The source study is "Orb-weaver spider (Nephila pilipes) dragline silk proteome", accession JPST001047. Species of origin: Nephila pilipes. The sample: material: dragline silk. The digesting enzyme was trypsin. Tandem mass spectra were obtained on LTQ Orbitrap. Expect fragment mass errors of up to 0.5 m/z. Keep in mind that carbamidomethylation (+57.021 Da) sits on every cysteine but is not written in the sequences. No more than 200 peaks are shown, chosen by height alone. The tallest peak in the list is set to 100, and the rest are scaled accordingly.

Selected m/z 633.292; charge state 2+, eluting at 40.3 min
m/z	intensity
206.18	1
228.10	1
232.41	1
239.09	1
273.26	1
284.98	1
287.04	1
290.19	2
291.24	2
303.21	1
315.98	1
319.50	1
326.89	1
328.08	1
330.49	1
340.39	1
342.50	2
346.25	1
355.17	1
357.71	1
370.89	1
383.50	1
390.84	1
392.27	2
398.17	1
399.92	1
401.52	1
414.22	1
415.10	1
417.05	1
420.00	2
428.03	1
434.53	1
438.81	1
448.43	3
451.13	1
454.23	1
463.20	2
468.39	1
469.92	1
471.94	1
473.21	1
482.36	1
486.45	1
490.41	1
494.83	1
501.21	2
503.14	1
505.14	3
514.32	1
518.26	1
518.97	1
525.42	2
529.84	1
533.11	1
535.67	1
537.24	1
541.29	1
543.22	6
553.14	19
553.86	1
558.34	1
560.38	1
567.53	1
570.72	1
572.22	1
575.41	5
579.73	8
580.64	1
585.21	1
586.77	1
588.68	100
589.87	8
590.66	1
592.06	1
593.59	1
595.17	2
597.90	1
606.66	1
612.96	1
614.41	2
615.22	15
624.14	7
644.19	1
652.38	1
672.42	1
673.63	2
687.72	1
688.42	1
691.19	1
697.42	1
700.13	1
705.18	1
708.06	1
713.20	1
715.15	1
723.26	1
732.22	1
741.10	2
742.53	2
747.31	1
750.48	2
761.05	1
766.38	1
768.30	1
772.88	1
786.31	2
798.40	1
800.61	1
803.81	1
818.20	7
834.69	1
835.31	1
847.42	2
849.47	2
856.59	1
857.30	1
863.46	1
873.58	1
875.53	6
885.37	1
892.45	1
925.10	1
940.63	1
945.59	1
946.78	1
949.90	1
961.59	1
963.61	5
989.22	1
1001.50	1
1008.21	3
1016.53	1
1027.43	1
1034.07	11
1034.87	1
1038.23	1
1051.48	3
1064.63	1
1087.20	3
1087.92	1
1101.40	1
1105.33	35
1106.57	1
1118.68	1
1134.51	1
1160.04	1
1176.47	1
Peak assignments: y(8) (575.41); y(12) (875.53); b(5) (448.43); b(6) +G (505.14); b(12) (963.61); b(13) +A (1034.07); b(14) +A (1105.33); y(7)-NH3 (501.21); y(9)-H2O (614.41)
Matches:
#1 GLGYGGEGGSGAAAAA (0.99)
Mods: none | Formula: C52H80N16O21 | Calculated monoisotopic mass: 1264.5684 Da | Observed mass: 1264.569 Da | Specificity: one end was not made by the enzyme | Stretches of unproven order: G1-Y4, E7-G8, G9-A12